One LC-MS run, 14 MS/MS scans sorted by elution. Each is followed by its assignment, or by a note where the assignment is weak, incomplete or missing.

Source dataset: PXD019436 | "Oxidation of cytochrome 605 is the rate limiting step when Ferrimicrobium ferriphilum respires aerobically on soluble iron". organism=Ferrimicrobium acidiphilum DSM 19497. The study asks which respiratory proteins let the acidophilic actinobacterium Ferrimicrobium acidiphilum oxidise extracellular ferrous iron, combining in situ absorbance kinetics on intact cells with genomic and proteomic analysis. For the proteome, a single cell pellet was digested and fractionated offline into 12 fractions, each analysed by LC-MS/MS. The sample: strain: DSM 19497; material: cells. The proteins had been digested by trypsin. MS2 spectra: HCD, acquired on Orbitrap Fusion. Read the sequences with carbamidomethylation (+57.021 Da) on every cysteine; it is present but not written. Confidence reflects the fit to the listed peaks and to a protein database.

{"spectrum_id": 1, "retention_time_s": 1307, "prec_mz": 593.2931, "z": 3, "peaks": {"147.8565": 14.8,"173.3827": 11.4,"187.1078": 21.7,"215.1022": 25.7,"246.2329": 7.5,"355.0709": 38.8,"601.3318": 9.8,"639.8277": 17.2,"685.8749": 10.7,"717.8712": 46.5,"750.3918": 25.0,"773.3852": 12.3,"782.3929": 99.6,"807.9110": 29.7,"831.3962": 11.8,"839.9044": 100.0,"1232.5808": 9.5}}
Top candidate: VDEGVRPETTM[Oxidation]ESLAK - 85%
Peak labels: a2 (187.1078), b2 (215.1022), y11^2 (639.8277), y13-CH4SO^2 (685.8749), y13^2 (717.8712), y14-CH4SO^2 (750.3918), y14-H2O^2 (773.3852), y14^2 (782.3929), y15-CH4SO^2 (807.9110), y15-NH3^2 (831.3962), y15^2 (839.9044)

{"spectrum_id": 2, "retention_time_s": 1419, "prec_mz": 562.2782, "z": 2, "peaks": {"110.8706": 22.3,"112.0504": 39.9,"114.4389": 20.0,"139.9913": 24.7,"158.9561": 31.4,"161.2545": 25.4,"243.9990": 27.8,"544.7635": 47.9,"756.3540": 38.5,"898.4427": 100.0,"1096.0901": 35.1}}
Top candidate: PQAAHEEVSR - 60%
Peak labels: y6 (756.3540), y8 (898.4427)

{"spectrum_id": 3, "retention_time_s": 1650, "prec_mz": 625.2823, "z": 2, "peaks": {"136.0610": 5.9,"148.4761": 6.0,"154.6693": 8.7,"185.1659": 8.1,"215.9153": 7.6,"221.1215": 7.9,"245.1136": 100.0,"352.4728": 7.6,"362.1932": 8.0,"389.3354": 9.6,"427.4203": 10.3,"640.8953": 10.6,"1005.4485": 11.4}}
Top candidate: IVYDDPNTSPE - 55%
Peak labels: a2 (185.1659), y2 (245.1136), b9 (1005.4485)

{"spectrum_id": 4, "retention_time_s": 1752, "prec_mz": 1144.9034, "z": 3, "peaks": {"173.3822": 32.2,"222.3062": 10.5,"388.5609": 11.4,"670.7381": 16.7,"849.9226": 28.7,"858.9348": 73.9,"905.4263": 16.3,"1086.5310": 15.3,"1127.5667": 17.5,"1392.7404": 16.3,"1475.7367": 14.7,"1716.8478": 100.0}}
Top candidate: unidentified

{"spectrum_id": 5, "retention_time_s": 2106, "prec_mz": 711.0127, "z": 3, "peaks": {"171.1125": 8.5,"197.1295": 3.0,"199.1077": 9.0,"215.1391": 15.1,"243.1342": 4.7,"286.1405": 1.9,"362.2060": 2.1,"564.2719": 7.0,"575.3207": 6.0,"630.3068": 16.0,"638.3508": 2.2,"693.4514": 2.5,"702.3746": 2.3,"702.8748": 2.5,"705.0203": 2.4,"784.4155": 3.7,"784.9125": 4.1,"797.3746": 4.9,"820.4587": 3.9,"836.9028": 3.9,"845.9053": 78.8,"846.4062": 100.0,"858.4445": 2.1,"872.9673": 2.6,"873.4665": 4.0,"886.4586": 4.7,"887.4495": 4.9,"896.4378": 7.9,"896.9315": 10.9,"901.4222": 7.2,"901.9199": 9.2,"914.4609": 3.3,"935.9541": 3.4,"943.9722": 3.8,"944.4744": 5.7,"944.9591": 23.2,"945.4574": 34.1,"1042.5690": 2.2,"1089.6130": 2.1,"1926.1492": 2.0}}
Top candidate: ELPTPSDDSFKEFYLGSAK - 90%
Peak labels: int(LG) (171.1125), int(PT) (199.1077), a2 (215.1391), b2 (243.1342), int(TPS) (286.1405), y4 (362.2060), y11-NH3^2 (630.3068), y6 (638.3508), precursor-H2O^3 (705.0203), y14^2 (797.3746), y15-H2O^2 (836.9028), y15^2 (845.9053), y15^2 13C (846.4062), y16^2 (896.4378), y16^2 13C (896.9315), y8 (914.4609), y17-H2O^2 (935.9541), y17^2 (944.9591), y17^2 13C (945.4574), y9 (1042.5690)

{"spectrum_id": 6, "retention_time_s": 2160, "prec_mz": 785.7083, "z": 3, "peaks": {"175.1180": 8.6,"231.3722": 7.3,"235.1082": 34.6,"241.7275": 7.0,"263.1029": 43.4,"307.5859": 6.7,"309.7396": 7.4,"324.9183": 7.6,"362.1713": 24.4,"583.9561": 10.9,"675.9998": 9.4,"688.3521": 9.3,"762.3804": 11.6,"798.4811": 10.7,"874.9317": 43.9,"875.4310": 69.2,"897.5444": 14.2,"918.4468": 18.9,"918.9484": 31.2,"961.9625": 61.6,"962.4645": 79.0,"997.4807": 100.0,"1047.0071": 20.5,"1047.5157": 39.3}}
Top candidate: DFVASSPEGERYESIAAEIER - 90%
Peak labels: y1 (175.1180), a2 (235.1082), b2 (263.1029), b3 (362.1713), y6 (688.3521), y15^2 (874.9317), y15^2 13C (875.4310), y16^2 (918.4468), y16^2 13C (918.9484), y17^2 (961.9625), y17^2 13C (962.4645), y18^2 (997.4807), y19^2 (1047.0071), y19^2 13C (1047.5157)

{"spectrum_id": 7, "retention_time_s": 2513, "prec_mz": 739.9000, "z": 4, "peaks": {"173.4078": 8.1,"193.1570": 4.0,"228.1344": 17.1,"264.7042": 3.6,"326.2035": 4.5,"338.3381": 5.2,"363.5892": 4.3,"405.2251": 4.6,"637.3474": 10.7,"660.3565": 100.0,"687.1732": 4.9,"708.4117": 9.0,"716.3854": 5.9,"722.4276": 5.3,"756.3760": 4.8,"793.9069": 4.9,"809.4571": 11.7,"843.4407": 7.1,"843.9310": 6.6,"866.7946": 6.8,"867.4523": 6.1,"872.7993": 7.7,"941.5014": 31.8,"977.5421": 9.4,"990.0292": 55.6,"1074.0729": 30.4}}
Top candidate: INLPAGAATPAPPVGTALGPHGIQTMEFVK picked at isotope +1 - 60%
Peak labels: b2 (228.1344), int(LGPH) (405.2251), y19^3 (660.3565), b8 (708.4117), y21^3 (716.3854), b9 (809.4571), y16^2 (843.4407), y18^2 (941.5014), b11 (977.5421), y19^2 (990.0292), y21^2 (1074.0729)

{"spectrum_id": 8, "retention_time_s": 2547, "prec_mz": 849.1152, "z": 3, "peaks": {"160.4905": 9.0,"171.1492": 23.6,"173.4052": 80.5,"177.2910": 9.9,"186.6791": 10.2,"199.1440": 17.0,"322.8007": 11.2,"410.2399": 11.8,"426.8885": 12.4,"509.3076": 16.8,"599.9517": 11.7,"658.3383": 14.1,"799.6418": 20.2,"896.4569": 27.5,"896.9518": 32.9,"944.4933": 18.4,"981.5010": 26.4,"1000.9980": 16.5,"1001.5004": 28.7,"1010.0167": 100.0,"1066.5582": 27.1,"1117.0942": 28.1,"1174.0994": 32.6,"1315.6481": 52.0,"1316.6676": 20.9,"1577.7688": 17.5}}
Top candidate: VVNTLGGITIDFPTALKDHYSGLN - 90%
Peak labels: a2 (171.1492), b2 (199.1440), b5-H2O (509.3076), y12^2 (658.3383), y16^2 (896.4569), y16^2 13C (896.9518), y17-NH3^2 (944.4933), y18^2 (981.5010), y19-H2O^2 (1000.9980), y19-NH3^2 (1001.5004), y19^2 (1010.0167), y20^2 (1066.5582), y21^2 (1117.0942), y22^2 (1174.0994), y12 (1315.6481), y14 (1577.7688)

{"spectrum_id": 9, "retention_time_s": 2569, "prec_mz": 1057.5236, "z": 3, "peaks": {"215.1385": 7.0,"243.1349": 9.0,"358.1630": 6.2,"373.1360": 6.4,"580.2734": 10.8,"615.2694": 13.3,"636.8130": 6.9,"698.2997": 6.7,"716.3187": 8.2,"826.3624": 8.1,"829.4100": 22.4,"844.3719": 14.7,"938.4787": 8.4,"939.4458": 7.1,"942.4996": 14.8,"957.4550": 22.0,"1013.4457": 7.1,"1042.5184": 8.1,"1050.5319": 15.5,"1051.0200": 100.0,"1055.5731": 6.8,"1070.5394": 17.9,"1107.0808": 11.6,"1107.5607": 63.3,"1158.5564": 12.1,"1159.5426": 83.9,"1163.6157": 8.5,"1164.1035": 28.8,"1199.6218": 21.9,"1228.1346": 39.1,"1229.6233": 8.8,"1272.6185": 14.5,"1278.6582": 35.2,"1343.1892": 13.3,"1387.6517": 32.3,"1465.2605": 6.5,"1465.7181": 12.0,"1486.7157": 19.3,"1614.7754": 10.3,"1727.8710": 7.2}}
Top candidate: IEDQETGAILPEFLQVDIPSFHSQ[Deamidated]QAEK - 50% or IEDQETGAILPEFLQVDIPSFHSQQ[Deamidated]AEK - 40%
The fragments leave the site open.
Peak labels (top candidate): a2 (215.1385), b2 (243.1349), b3 (358.1630), int(EDQ) (373.1360), y10^2 (580.2734), b5 (615.2694), y11^2 (636.8130), b6-H2O (698.2997), b6 (716.3187), b8-H2O (826.3624), b8 (844.3719), y25^3 (938.4787), b9-H2O (939.4458), b9 (957.4550), y18^2 (1051.0200), b10 (1070.5394), y19^2 (1107.5607), y10 (1159.5426), y20^2 (1164.1035), y21^2 (1199.6218), y22^2 (1228.1346), y11 (1272.6185), y23^2 (1278.6582), y24^2 (1343.1892), y12 (1387.6517), y13 (1486.7157), y14 (1614.7754), y15 (1727.8710)

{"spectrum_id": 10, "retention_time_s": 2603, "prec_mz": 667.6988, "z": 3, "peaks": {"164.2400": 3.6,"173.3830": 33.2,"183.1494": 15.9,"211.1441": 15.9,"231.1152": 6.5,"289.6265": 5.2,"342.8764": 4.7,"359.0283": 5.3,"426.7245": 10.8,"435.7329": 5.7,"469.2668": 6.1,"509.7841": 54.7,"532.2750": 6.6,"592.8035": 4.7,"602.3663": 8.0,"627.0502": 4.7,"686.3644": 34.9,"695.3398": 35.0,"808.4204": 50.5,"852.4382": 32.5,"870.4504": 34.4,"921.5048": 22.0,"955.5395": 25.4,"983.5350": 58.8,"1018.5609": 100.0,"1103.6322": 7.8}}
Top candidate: FIRPGDPSIPLLYEVER - 90%
Peak labels: int(IP-CO) (183.1494), int(IP) (211.1441), b8-H2O^2 (426.7245), b8^2 (435.7329), y8^2 (509.7841), y4 (532.2750), b6 (686.3644), y5 (695.3398), y6 (808.4204), b8-H2O (852.4382), b8 (870.4504), y7 (921.5048), a9 (955.5395), b9 (983.5350), y8 (1018.5609)

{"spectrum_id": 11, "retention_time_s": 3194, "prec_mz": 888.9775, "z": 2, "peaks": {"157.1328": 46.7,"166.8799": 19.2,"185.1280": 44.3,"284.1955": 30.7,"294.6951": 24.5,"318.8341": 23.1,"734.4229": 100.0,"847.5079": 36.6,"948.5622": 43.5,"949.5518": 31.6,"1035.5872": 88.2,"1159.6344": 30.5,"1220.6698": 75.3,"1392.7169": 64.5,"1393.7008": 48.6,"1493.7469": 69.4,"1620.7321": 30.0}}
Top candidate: AIVTGDGQSTLGALQAFK - 90%
Peak labels: a2 (157.1328), b2 (185.1280), b3 (284.1955), y7 (734.4229), y8 (847.5079), y9 (948.5622), y10 (1035.5872), y12 (1220.6698), y14 (1392.7169)

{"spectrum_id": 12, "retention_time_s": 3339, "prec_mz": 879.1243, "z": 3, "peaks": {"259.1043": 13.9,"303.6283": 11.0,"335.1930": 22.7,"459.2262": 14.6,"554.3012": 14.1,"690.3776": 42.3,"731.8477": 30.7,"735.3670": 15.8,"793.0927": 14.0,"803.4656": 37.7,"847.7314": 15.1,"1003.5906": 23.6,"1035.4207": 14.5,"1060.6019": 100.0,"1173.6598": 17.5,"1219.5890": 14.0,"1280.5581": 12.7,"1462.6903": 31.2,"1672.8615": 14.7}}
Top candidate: SGNLSLYQQDIN[Deamidated]QIGSLLNQISTK - 50% or SGNLSLYQQDINQ[Deamidated]IGSLLNQISTK - 20% or SGNLSLYQQ[Deamidated]DINQIGSLLNQISTK - 10% or SGNLSLYQ[Deamidated]QDINQIGSLLNQISTK - 10%
Peak labels (top candidate): b3 (259.1043), y3 (335.1930), b5 (459.2262), b6-H2O (554.3012), y6 (690.3776), b7 (735.3670), y21^3 (793.0927), y7 (803.4656), y9 (1003.5906), y10 (1060.6019), b11 (1219.5890), b13 (1462.6903)

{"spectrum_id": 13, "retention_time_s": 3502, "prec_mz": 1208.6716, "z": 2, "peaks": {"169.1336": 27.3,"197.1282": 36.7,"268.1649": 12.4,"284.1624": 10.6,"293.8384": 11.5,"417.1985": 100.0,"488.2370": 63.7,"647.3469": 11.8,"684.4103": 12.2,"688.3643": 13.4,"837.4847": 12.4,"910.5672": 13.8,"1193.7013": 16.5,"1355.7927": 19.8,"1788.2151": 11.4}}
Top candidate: LFGVPAVLLTSLGSPIYTVAPVSD - 90%
Peak labels: int(VP-CO) (169.1336), int(VP) (197.1282), int(VPA) (268.1649), int(PVS) (284.1624), y4 (417.1985), y5 (488.2370), b7 (684.4103), b9 (910.5672), b14 (1355.7927)

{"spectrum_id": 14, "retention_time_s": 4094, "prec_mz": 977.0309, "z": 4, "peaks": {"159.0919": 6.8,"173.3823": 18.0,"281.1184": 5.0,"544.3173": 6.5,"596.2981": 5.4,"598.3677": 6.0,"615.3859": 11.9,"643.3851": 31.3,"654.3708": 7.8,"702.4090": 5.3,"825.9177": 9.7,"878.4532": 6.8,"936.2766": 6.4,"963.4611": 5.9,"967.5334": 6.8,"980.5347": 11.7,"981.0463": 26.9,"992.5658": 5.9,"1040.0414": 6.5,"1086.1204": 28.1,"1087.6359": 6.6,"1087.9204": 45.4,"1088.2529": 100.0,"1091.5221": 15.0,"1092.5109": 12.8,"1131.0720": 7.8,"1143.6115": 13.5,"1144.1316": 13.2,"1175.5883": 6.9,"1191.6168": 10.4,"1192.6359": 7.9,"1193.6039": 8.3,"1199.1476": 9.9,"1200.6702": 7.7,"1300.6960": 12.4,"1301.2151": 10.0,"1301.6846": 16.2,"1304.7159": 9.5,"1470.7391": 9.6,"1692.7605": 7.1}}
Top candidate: YLGPLVPPEPQIWQDPIPAVDHQLVSEADIAVLKR picked at isotope +1 - 60%
Peak labels: imm W (159.0919), b5 (544.3173), a6 (615.3859), b6 (643.3851), y18^3 (654.3708), y18^2 (981.0463), y20^2 (1086.1204), y29^3 (1087.9204), y29^3 13C (1088.2529), y22-NH3^2 (1199.1476), y23^2 (1300.6960), b12 (1304.7159)